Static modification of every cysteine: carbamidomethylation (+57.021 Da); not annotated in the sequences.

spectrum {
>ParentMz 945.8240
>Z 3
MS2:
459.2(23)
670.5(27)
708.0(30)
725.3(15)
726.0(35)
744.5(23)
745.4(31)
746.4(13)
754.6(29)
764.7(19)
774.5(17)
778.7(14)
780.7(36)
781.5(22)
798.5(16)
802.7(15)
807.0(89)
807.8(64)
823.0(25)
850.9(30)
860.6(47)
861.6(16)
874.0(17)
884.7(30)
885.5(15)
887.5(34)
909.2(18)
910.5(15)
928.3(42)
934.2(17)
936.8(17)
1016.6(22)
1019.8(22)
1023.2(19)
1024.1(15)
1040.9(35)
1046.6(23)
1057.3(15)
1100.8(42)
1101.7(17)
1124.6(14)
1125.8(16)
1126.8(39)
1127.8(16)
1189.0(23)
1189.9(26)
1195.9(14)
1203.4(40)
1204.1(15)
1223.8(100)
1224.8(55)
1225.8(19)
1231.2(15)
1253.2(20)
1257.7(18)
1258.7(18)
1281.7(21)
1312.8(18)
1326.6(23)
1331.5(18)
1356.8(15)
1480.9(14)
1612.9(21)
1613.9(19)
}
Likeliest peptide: AIFVGTRPPNAVPQENKELAEDFHR
Match probability: 99%
Also possible: none found
Elemental formula: C126H195N37O38
Theoretical neutral mass: 2834.4464 Da
Bonds covered: 12 of 24
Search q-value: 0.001
Taxon: Chlamydomonas reinhardtii
Order not shown by the fragments: A1-I2, F3-V4, G5-R7, P8-A11, P13-Q14, N16-K17, A20-D22, F23-H24
Labelled peaks:
m/z 459.2: y3 +FHR
m/z 774.5: y6 +AED
m/z 887.5: y7 +L
m/z 1016.6: y8 +E
m/z 1258.7: y10 +NK
m/z 1612.9: y13 +PQE
m/z 807.0: y13(2+)
m/z 1203.4: y21(2+)
m/z 802.7: y21(3+)
m/z 1326.6: y23(2+) +FV
m/z 884.7: y23(3+)
m/z 745.4: b7
m/z 1124.6: b11
m/z 1223.8: b12 +V
m/z 725.3: b14(2+) +PQ
m/z 910.5: b17(2+) +ENK
m/z 1189.0: b22(2+)
m/z 1331.5: b24(2+) +FH
m/z 780.7: b15-H2O(2+)
m/z 746.4: b7+i
m/z 1224.8: b12+i
m/z 1613.9: y13+i

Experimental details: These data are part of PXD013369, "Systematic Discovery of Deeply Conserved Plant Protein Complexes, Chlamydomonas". Sample origin: Chlamydomonas reinhardtii. Sample conditions: run type: fraction series; strain: UTEX 2337 (cell wall-less); material: whole cells; extract: nuclear extract (CelLytic PN kit); method: size exclusion fractionation (BioSep-SEC-s4000), Orbitrap Fusion; fraction: 27. The digestion used trypsin. Fragment tolerance: 0.5 m/z.